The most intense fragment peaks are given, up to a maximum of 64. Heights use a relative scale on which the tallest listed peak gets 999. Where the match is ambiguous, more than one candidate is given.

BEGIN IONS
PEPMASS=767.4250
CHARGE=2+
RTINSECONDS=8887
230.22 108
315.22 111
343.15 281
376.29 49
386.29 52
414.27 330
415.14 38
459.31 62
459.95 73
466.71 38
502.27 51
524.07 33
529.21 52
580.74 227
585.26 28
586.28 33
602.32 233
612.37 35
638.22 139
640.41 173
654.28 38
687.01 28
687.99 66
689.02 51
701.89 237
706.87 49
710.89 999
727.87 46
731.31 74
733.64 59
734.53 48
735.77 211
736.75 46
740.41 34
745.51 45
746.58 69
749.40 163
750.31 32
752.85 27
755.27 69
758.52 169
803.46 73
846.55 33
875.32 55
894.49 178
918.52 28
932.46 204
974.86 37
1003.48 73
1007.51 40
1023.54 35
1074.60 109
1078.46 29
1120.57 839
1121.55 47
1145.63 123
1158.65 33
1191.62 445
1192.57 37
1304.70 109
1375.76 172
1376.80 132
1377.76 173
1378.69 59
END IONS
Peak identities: 602.32 is y6; 731.31 is y7; 894.49 is y8; 1023.54 is y9; 1120.57 is y10; 1191.62 is y11; 343.15 is b1; 414.27 is b2; 640.41 is b4; 803.46 is b5; 932.46 is b6; 1003.48 is b7; 1074.60 is b8; 1145.63 is b9; 701.89 is b11^2; 585.26 is y6-NH3; 315.22 is a1; 386.29 is a2; 612.37 is a4; 758.52 is prec-H2O^2; 415.14 is b2 isotope; 1121.55 is y10 isotope; 1192.57 is y11 isotope
Proposed sequence: (+229.16)-LAPEYEAAATRL
Confidence in the match: confident
Modifications: a TMT 6/10/11-plex tag on the N-terminus | Monoisotopic mass: 1532.8401 Da | Precursor error: -3.1 ppm | Explained intensity: 51% | Backbone bonds with an ion: 10 of 11 | Protein match: Protein disulfide-isomerase A3 (Pdia3, P11598) | Taxon: Rattus norvegicus | Stretches of unproven order: T10-R11

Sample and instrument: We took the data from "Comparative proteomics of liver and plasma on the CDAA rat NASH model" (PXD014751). Sample source (organism): Rattus norvegicus. Experimental condition: strain: Han Wistar (RjHan:WI); time: 12 weeks on diet; diet: CDAA and CSAA animals mixed in one TMT plex. Digestion of the proteins employed trypsin. Recorded with CID fragmentation (instrument: Orbitrap Fusion Lumos). Fragments were measured at unit resolution, so match them within 0.5 m/z.